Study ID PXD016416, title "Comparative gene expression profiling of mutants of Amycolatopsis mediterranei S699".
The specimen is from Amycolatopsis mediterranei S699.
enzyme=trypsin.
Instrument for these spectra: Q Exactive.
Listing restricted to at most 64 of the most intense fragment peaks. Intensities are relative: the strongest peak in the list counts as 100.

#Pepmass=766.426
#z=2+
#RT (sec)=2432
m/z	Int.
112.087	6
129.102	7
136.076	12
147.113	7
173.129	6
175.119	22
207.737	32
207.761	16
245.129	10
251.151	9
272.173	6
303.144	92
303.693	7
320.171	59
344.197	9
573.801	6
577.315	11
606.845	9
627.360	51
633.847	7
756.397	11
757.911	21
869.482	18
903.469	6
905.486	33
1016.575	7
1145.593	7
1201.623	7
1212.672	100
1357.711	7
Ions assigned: y1+ at 175.119, y7+ at 627.360, y8+ at 756.397, y9+ at 869.482, y12+ at 1212.672, y12++ at 606.845, b2+ at 320.171, b7+ at 905.486, b2-NH3+ at 303.144, precursor-NH3++ at 757.911, internal PF at 245.129, internal PFV at 344.197, imm. R-NH3 at 112.087, imm. Y at 136.076
Plausible peptides:
#1 YRPFVIEPAAGVGR (prob. 0.90)
Modifications: none
Calculated monoisotopic mass: 1530.8307 Da
Matched intensity: 76%
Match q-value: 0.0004
Organism: Amycolatopsis mediterranei
Residues whose order the peaks leave open: Y1-R2, P3-V5, P8-G13